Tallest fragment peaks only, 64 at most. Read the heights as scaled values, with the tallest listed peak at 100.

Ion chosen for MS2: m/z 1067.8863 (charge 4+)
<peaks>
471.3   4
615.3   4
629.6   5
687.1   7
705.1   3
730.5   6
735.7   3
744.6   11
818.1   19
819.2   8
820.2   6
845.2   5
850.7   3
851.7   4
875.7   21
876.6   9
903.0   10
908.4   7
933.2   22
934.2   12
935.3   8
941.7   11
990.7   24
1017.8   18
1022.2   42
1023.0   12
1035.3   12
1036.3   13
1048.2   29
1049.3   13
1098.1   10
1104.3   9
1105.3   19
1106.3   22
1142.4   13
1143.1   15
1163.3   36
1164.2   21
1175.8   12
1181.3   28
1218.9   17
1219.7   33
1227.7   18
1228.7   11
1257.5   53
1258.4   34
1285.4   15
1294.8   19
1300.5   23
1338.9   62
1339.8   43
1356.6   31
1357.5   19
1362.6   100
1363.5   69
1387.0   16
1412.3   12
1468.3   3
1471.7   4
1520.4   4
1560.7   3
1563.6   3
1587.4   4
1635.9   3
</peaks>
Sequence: unknown
Precursor neutral mass: 4267.516 Da

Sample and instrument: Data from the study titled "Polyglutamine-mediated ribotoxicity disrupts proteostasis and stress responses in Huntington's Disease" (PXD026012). Species listed for the study: Homo sapiens and Mus musculus. For digestion, trypsin was used. The fragment scans are low resolution (about ±0.5 m/z).